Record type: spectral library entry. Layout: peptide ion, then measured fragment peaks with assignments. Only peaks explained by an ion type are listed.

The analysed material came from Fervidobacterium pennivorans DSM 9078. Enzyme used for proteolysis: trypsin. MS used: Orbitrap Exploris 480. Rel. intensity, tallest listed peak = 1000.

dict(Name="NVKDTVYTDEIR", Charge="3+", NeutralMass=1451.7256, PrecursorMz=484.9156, mzs=[136.08,158.09,175.12,186.12,214.12,288.20,399.23,417.24,532.27,558.29,633.32,657.35,778.37,796.38], intensities=[1000,83,308,139,72,145,60,126,223,125,293,95,76,242], ann=["immonium Y","y_1-NH3","y_1","a_2","b_2","y_2","y_3-H2O","y_3","y_4","b_5","y_5","b_6","y_6-H2O","y_6"])
Posterior probability: 99%

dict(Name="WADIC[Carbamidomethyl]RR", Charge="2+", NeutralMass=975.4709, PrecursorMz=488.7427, mzs=[158.10,159.09,175.12,230.13,258.12,302.67,360.18,373.15,395.70,474.22,480.23,587.31,702.33,719.36,773.37,790.40,802.36,803.36], intensities=[111,923,511,210,105,1000,139,101,172,109,256,108,252,66,314,61,40,41], ann=["y_1-NH3","immonium W","y_1","a_2","b_2","y_4++","y_5++","b_3","y_6++","y_3-NH3","precursor-NH3++","y_4-NH3","y_5-NH3","y_5","y_6-NH3","y_6","b_6","b_6 13C"])
Posterior probability: 99%

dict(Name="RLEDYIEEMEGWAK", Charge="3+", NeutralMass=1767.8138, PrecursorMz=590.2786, mzs=[129.10,130.09,136.08,147.11,159.09,201.12,218.15,461.25,514.26,572.29,677.32,721.34,762.42,790.41,850.37,919.45,979.41,1048.49], intensities=[515,177,866,297,190,253,194,236,864,112,1000,210,181,247,226,276,251,204], ann=["y_1-H2O","y_1-NH3","immonium Y","y_1","immonium W","y_2-NH3","y_2","y_4","b_4","y_5-H2O","b_5","y_6","a_6","b_6","y_7","b_7","y_8","b_8"])
Posterior probability: 99%

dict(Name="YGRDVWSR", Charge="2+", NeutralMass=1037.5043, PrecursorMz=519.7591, mzs=[136.08,158.09,159.09,175.12,193.10,221.09,245.12,262.15,360.16,377.19,401.20,438.23,448.23,475.20,492.22,510.75,511.25,547.30,557.28,563.29,591.29,662.33,749.37,777.37,801.40,846.39,858.42,864.40], intensities=[1000,196,107,446,40,45,107,81,38,59,51,48,129,51,202,184,221,226,38,49,114,206,103,167,87,59,332,109], ann=["immonium Y","y_1-NH3","immonium W","y_1","a_2","b_2","y_2-NH3","y_2","b_3-NH3","b_3","y_6-NH3++","y_7++","y_3","b_4-NH3","b_4","precursor-H2O++","precursor-NH3++","y_4","int(RDVW)","a_5","b_5","y_5","a_6","b_6","y_6-NH3","b_7-H2O","y_7-NH3","b_7"])
Posterior probability: 99%